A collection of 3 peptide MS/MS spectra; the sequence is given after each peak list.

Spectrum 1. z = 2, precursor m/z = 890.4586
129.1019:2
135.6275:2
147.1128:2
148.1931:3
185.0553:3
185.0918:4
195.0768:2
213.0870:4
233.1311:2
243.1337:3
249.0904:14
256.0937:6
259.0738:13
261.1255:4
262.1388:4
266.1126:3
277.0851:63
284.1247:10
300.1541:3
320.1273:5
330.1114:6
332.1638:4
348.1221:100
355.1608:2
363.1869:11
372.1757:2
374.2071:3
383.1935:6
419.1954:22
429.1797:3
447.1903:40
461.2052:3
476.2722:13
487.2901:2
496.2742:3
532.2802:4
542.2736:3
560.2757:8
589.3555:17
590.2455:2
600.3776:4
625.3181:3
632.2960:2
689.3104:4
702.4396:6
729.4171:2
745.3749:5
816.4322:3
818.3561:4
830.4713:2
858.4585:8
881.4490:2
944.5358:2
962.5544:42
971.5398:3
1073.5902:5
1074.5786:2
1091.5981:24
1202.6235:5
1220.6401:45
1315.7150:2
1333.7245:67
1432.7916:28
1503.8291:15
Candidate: M[+15.9949]EAVLEEPYILLTDK
Est. probability: 0.99
Assigned peaks:
  147.1128 y1
  262.1388 y2
  363.1869 y3
  476.2722 y4
  589.3555 y5
  702.4396 y6
  962.5544 y8
  1091.5981 y9
  1220.6401 y10
  1333.7245 y11
  1432.7916 y12
  1503.8291 y13
  277.0851 b2
  348.1221 b3
  447.1903 b4
  560.2757 b5
  689.3104 b6
  818.3561 b7
  129.1019 y1-H2O
  944.5358 y8-H2O
  1073.5902 y9-H2O
  1074.5786 y9-NH3
  1202.6235 y10-H2O
  1315.7150 y11-H2O
  213.0870 b2-CH4SO
  259.0738 b2-H2O
  284.1247 b3-CH4SO
  330.1114 b3-H2O
  383.1935 b4-CH4SO
  429.1797 b4-H2O
  496.2742 b5-CH4SO
  625.3181 b6-CH4SO
  249.0904 a2
  320.1273 a3
  419.1954 a4
  532.2802 a5
  858.4585 precursor-CH4SO++
  881.4490 precursor-H2O++
  233.1311 PY-CO internal
  243.1337 LE internal
  261.1255 PY internal
  300.1541 EAV internal
  372.1757 LEE internal
  374.2071 PYI internal
  487.2901 PYIL internal
  600.3776 PYILL internal

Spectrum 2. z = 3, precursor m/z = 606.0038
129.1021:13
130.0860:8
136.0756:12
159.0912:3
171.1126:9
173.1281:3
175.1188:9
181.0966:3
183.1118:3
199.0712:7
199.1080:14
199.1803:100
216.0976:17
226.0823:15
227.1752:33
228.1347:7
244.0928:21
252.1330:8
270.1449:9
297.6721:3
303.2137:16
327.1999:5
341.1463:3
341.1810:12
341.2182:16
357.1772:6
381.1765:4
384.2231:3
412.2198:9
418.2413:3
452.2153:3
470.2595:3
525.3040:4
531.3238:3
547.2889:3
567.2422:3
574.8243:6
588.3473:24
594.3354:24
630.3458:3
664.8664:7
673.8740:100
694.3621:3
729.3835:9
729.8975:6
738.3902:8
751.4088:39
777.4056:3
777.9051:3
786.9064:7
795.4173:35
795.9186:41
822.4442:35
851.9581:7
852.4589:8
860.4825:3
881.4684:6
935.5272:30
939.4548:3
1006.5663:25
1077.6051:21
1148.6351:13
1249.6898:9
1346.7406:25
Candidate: IINEPTAAALAYGLDRK
Est. probability: 0.99
Assigned peaks:
  303.2137 y2
  418.2413 y3
  531.3238 y4
  588.3473 y5
  751.4088 y6
  822.4442 y7
  935.5272 y8
  1006.5663 y9
  1077.6051 y10
  1148.6351 y11
  574.8243 y11++
  1249.6898 y12
  1346.7406 y13
  673.8740 y13++
  738.3902 y14++
  795.4173 y15++
  851.9581 y16++
  227.1752 b2
  341.2182 b3
  470.2595 b4
  881.4684 b9
  129.1021 y1-H2O
  130.0860 y1-NH3
  664.8664 y13-H2O++
  729.3835 y14-H2O++
  786.9064 y15-NH3++
  199.1803 a2
  171.1126 GL internal
  181.0966 PT-H2O internal
  199.1080 PT internal
  216.0976 NE-CO internal
  226.0823 NE-H2O internal
  228.1347 IN internal
  244.0928 NE internal
  252.1330 PTA-H2O internal
  270.1449 PTA internal
  327.1999 AAAL internal
  341.1463 NEP internal
  341.1810 PTAA internal
  357.1772 INE internal
  412.2198 PTAAA internal
  525.3040 PTAAAL internal
  136.0756 imm Y
  729.8975 y14-H2O++ iso1
  795.9186 y15++ iso1
  852.4589 y16++ iso1

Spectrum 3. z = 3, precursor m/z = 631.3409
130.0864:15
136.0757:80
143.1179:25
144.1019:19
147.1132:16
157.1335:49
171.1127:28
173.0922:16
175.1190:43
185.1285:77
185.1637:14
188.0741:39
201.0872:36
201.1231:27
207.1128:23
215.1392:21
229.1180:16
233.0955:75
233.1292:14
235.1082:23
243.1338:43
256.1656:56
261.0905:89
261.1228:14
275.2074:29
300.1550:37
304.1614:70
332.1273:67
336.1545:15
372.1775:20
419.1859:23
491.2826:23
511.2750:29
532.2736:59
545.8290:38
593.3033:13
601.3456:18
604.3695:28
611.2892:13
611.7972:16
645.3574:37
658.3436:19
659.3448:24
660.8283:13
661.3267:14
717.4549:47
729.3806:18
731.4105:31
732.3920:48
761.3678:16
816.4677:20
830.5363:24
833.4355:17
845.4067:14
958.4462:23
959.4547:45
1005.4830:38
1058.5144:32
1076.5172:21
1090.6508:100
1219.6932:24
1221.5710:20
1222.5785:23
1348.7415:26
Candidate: MEAVLEEPYILLTDKK
Est. probability: 0.99
Assigned peaks:
  147.1132 y1
  275.2074 y2
  491.2826 y4
  604.3695 y5
  717.4549 y6
  830.5363 y7
  1090.6508 y9
  545.8290 y9++
  1219.6932 y10
  1348.7415 y11
  731.4105 y12++
  816.4677 y14++
  261.0905 b2
  332.1273 b3
  130.0864 y1-NH3
  601.3456 y10-H2O++
  233.0955 a2
  300.1550 EAV internal
  372.1775 LEE internal
  136.0757 imm Y
Likely co-fragmented peptide: LAALAEVYVNDAFGAAHR (3+), giving y1 175.1190, b2 185.1285, b3 256.1656, y5 511.2750, y6 658.3436, y7 729.3806, y9 958.4462

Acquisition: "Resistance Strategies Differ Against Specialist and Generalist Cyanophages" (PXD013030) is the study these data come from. The proteins underwent trypsin digestion. Instrument: Q Exactive, HCD.